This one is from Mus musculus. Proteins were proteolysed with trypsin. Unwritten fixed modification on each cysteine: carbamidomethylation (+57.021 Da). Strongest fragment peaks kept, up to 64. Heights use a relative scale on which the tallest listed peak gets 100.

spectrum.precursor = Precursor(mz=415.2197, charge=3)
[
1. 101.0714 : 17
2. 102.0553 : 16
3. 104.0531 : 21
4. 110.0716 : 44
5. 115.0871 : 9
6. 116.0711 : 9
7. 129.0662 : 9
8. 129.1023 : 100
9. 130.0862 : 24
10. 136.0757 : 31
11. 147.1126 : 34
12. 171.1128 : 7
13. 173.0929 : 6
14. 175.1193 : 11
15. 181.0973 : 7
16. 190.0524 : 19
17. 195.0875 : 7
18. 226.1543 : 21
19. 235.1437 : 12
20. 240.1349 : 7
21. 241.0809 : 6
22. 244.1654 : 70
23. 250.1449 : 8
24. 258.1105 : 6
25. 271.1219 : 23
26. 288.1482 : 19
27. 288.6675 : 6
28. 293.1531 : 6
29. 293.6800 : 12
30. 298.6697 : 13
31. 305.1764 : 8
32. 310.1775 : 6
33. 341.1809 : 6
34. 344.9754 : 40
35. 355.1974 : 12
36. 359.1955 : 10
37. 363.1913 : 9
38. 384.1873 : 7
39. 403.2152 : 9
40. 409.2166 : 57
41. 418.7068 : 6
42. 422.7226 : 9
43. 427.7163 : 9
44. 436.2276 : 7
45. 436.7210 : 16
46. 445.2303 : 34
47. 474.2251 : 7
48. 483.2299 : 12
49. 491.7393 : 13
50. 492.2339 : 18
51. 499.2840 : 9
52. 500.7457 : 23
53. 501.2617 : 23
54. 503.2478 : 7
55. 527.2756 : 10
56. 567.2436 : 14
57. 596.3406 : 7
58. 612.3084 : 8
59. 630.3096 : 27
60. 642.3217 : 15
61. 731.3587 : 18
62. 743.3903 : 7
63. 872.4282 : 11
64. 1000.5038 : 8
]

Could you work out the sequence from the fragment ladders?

With m/z 415.2197 and charge 3+, the precursor has a neutral mass of 1242.637 Da.

y series, read from the C-terminus, starting from water plus a proton (19.018):
y1 147.1126: +128.0948 = K
y2 244.1654: +97.0528 = P
y4 501.2617: +257.0963 = a mass that would fit C(+57.02) + P, or E + Q
y5 630.3096: +129.0479 = E
y6 731.3587: +101.0491 = T
Step from the final y ion to the whole peptide (MH+): 512.29 = a gap of unknown composition

The b series goes from the N-terminus, and its starting value is a proton (1.007):
b2 288.1482: +287.1409 = a mass that would fit M + R, or T + W
b? 743.3903: +455.2421 = a gap of unknown composition
b? 872.4282: +129.0379 = E
b? 1000.5038: +128.0756 = Q
(MH+ - H2O) less the final b ion: 225.13 = a mass that would fit K + P, or P + Q

Across the two ladders, b 288.1482 to the complement of y 731.3587: 225.14 = a mass that would fit K + P

Together the steps give {287.1409}{225.14}TEEQPK, with each open stretch written as its mass.

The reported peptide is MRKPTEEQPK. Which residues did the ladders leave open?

MR weighs 287.142, for the gap of 287.1409.
KP weighs 225.148, for the gap of 225.14.
Calculated mass 1242.639 Da; observed 1242.637 Da.

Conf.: 0.99
Peak annotations:
147.11 y1 +K
244.17 y2 +P
501.26 y4 +EQ
630.31 y5 +E
731.36 y6 +T
288.15 b2 +MR
743.39 b6
872.43 b7 +E
436.72 b7++
1000.50 b8 +Q
500.75 b8++
129.10 y1-H2O
130.09 y1-NH3
226.15 y2-H2O
355.20 y3-NH3
612.31 y5-H2O
271.12 b2-NH3
596.34 b5-H2O
298.67 b5-H2O++
363.19 b6-H2O++
427.72 b7-H2O++
491.74 b8-H2O++
492.23 b8-NH3++
409.22 p-H2O+++
258.11 int EQ
101.07 immonium Q
102.06 immonium E
104.05 immonium M